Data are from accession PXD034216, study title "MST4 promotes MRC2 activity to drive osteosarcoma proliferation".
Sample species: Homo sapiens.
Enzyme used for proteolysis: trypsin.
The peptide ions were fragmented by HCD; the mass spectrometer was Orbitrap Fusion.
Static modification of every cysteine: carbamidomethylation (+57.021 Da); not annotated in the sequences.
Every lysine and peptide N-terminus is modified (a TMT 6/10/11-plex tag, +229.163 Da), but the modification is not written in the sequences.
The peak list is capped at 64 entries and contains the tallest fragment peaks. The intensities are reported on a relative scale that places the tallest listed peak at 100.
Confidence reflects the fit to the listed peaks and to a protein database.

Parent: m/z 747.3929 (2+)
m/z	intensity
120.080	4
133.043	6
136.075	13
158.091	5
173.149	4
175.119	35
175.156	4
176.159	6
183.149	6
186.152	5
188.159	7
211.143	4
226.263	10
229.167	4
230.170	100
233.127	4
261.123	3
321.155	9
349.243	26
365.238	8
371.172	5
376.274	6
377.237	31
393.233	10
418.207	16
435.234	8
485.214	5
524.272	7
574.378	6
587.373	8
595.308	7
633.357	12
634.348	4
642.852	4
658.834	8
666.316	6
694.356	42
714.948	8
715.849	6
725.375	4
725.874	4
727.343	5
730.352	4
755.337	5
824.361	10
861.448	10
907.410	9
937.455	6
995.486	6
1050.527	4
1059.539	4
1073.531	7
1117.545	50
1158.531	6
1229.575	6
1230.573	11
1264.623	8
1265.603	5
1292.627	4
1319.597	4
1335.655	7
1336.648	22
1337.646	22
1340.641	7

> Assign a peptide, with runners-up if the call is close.
1. FPICNPTPYR (98%)

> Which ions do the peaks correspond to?
175.12	y1
435.23	y3
907.41	y7
1117.55	y9
377.24	b1
587.37	b3
861.45	b5
1059.54	b7
158.09	y1-NH3
321.16	y2-NH3
418.21	y3-NH3
730.35	y6-NH3
349.24	a1
371.17	internal PIC
485.21	internal PICN
120.08	imm. F
133.04	imm. C(cam)
136.08	imm. Y
230.17	whole tag

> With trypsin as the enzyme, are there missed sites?
There are none.

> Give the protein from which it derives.
Nitric oxide-associated protein 1 (NOA1, Q8NC60), residues 390 to 399.

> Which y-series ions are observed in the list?
y1, y3, y7 and y9.

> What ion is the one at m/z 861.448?
The ion at m/z 861.448 is b5, corresponding to the first 5 residues (FPICN), charge 1+.